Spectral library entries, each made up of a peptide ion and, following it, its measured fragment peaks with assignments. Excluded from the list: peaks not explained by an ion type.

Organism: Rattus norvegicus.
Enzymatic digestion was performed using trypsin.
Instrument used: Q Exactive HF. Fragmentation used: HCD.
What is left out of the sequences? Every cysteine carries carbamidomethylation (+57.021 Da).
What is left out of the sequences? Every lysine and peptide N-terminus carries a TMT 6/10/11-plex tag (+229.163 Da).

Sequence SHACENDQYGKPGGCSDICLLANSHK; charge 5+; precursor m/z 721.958
133.043 25.6 [immonium C(cam)]
227.635 15.5 [b2²⁺]
230.171 40.3 [cleaved tag]
257.172 18.2 [y2²⁺]
300.688 14.1 [y3²⁺]
343.169 41.3 [b4²⁺]
357.709 14.6 [y4²⁺]
376.276 51.2 [y1]
393.227 18.7 [y5²⁺]
407.690 33.1 [b5²⁺]
415.288 22.3 [GK internal]
454.263 39.4 [b2]
464.712 38.8 [b6²⁺]
513.336 42.6 [y2]
513.713 12.5 [b7-NH3²⁺]
522.225 100.0 [b7²⁺]
525.300 46.3 [b3]
574.194 28.8 [PGGCSD internal]
577.742 20.7 [b8-NH3²⁺]
583.620 33.9 [b11³⁺]
600.368 36.1 [y3]
619.979 25.8 [y15³⁺]
714.411 53.0 [y4]
718.549 25.4 [prec-NH3⁵⁺]
718.754 38.6 [prec-NH3⁵⁺ iso1]
718.955 29.1 [prec-NH3⁵⁺ iso2]
719.156 25.8 [prec-NH3⁵⁺ iso3]
758.072 51.3 [y17³⁺]
785.448 61.2 [y5]
812.424 51.4 [y18³⁺]
814.373 16.4 [b5]
855.115 15.8 [y19³⁺]
866.417 14.1 [b11-NH3²⁺]
874.926 47.1 [b11²⁺]
898.536 29.9 [y6]
929.461 62.5 [y15²⁺]
1043.442 18.9 [b7]
Chance of being right: 99%